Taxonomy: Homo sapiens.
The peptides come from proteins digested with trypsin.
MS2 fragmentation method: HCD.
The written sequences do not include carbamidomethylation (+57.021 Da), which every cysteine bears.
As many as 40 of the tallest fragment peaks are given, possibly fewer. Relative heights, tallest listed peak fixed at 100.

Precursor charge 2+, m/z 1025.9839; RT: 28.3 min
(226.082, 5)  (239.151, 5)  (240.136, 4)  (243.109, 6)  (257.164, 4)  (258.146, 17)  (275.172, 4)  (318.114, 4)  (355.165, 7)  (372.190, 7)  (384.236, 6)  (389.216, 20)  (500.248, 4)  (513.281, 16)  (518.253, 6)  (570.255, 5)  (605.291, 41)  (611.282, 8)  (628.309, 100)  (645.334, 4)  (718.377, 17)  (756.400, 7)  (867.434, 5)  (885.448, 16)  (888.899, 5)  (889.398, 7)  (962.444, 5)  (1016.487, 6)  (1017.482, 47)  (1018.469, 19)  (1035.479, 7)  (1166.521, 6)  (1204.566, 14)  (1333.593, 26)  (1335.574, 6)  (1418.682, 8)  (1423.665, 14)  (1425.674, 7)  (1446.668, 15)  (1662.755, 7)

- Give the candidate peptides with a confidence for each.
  {"RVQEDKEMGMEISENQK": "very high"}

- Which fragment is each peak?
  b2-NH3 239.151
NQ internal 243.109
y2-H2O 257.164
y2-NH3 258.146
y2 275.172
EMG internal 318.114
y3-NH3 372.190
b3 384.236
y3 389.216
y4-H2O 500.248
b4 513.281
y4 518.253
y5 605.291
b5-NH3 611.282
b5 628.309
y6 718.377
b6 756.400
b7-H2O 867.434
b7 885.448
b15^2 888.899
y15-H2O^2 889.398
b8 1016.487
precursor-NH3^2 1017.482
y9 1035.479
y10 1166.521
b11 1333.593
a12 1418.682
y12 1423.665
b12 1446.668
b14 1662.755

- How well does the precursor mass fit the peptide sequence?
  Theoretical m/z = 1025.9802, thus error = +3.6 ppm.

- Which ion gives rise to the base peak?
  The peak at m/z 628.309 is assigned to b5, which represents the first 5 residues (RVQED), charge 1+.